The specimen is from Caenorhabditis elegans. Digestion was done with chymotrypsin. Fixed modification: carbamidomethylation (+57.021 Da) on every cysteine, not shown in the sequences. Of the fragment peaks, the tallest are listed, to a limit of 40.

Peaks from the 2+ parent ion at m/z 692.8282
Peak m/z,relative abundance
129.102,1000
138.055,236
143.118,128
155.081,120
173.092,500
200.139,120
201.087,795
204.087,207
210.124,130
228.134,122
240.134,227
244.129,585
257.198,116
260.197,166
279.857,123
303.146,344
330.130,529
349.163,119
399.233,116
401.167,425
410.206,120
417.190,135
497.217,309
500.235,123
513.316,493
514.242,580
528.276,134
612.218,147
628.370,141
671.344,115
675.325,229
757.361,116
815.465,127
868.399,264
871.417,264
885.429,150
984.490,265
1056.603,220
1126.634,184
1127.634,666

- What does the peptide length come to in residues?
  Length: 12 residues.

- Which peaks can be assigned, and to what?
  303.146	y2 +HF
417.190	y3 +N
514.242	y4 +P
757.361	y6 +KD
885.429	y7 +Q
984.490	y8 +V
201.087	b2 +AE
330.130	b3 +E
401.167	b4 +A
500.235	b5 +V
871.417	b8 +QKD
497.217	y4-NH3
868.399	y7-NH3
173.092	a2
200.139	VQ-CO internal
228.134	VQ internal
244.129	KD internal
349.163	PNH internal

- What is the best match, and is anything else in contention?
  AEEAVQKDPNHF
Conf.: near certain
Other contenders: none

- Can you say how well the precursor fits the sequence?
  By calculation the m/z is 692.8282, which means an error of 0.0 ppm.

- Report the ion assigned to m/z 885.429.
  At m/z 885.429 the ion is y7, which denotes the last 7 residues (QKDPNHF), charge 1+.

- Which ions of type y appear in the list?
  y2, y3, y4, y6, y7 and y8.

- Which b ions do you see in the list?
  b2, b3, b4, b5 and b8.